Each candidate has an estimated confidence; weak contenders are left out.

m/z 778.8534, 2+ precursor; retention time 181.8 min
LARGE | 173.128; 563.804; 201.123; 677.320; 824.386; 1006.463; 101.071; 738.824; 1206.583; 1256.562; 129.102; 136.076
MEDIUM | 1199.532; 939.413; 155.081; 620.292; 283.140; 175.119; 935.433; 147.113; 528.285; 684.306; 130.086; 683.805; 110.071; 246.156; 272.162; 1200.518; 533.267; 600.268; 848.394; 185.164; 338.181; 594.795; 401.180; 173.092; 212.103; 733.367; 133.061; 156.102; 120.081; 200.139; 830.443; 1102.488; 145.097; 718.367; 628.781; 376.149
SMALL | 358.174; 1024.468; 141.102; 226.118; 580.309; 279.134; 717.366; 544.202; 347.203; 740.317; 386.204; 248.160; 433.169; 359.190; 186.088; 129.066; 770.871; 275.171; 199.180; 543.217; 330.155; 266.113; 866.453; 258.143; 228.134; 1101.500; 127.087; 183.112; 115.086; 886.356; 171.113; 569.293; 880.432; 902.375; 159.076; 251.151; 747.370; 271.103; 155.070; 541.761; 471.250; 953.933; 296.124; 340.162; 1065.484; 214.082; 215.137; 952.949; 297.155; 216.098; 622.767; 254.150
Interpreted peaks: 101.071 immonium Q | 120.081 immonium F | 136.076 immonium Y | 145.097 a2 | 155.081 b2-H2O | 173.092 b2 | 175.119 y1 | 246.156 y2 | 283.140 b3-H2O | 330.155 y7-H2O 2+ | 340.162 b4-H2O | 347.203 y3 | 358.174 b4 | 376.149 internal-PYD | 433.169 internal-GPYD | 533.267 y5 | 600.268 y11 2+ | 620.292 y6 | 628.781 y12 2+ | 677.320 y7 | 683.805 y13-H2O 2+ | 684.306 y13-NH3 2+ | 824.386 y8 | 939.413 y9 | 1102.488 y10 | 1199.532 y11 | 1256.562 y12
Match: ATQGPYDFGSGETAR
Assignment confidence: very high
PTMs: none
Calculated monoisotopic mass: 1555.6903 Da
Precursor error: +1.3 ppm
Intensity explained: 38%
Cleavages seen: 12 of 14
From protein: Atypical kinase COQ8B, mitochondrial (COQ8B, Q96D53)
Precursor neutral mass: 1555.692 Da

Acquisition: The sample material stems from Homo sapiens. Experimental condition: extract: multidrug inhibitor bead kinase enrichment; method: 2 m monolithic silica-C18 column, Q Exactive. Fragmented by HCD.